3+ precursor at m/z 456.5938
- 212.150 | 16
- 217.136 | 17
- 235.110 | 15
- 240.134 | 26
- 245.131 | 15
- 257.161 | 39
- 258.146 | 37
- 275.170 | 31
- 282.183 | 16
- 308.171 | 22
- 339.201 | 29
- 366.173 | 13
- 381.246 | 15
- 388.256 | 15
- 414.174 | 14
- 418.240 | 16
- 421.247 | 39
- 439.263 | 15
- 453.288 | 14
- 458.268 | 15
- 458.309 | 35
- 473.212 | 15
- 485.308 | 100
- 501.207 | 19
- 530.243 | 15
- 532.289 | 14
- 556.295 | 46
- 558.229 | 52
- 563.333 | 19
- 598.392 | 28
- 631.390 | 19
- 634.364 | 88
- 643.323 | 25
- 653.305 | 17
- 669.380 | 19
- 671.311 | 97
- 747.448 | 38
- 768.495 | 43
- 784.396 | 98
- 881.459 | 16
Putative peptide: VSFEHGLLPIQK [almost certain, 99%]
Modifications: none
Formula: C64H102N16O17
Theoretical neutral mass: 1366.7609 Da
Mass error: -1.0 ppm
Bond coverage: 6 of 11
Neutral mass: 1366.760 Da
Interpreted peaks:
- 212.150 | 16 ?
- 217.136 | 17 ?
- 235.110 | 15 ?
- 240.134 | 26 ?
- 245.131 | 15 ?
- 257.161 | 39 y(2)-H2O
- 258.146 | 37 y(2)-NH3
- 275.170 | 31 y(2)
- 282.183 | 16 ?
- 308.171 | 22 HGL internal
- 339.201 | 29 PIQ internal
- 366.173 | 13 ?
- 381.246 | 15 GLLP internal
- 388.256 | 15 y(3)
- 414.174 | 14 FEH internal
- 418.240 | 16 ?
- 421.247 | 39 ?
- 439.263 | 15 ?
- 453.288 | 14 y(8)++
- 458.268 | 15 ?
- 458.309 | 35 ?
- 473.212 | 15 ?
- 485.308 | 100 y(4)
- 501.207 | 19 SFEH internal
- 530.243 | 15 ?
- 532.289 | 14 ?
- 556.295 | 46 ?
- 558.229 | 52 ?
- 563.333 | 19 ?
- 598.392 | 28 y(5)
- 631.390 | 19 ?
- 634.364 | 88 ?
- 643.323 | 25 ?
- 653.305 | 17 ?
- 669.380 | 19 ?
- 671.311 | 97 ?
- 747.448 | 38 ?
- 768.495 | 43 y(7)
- 784.396 | 98 ?
- 881.459 | 16 ?

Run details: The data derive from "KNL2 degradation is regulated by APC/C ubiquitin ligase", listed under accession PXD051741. The sample derives from Arabidopsis thaliana. Experimental condition: extract: IgG bead affinity purification, in-gel tryptic digest. The enzyme used for digestion was trypsin. MS used: maXis.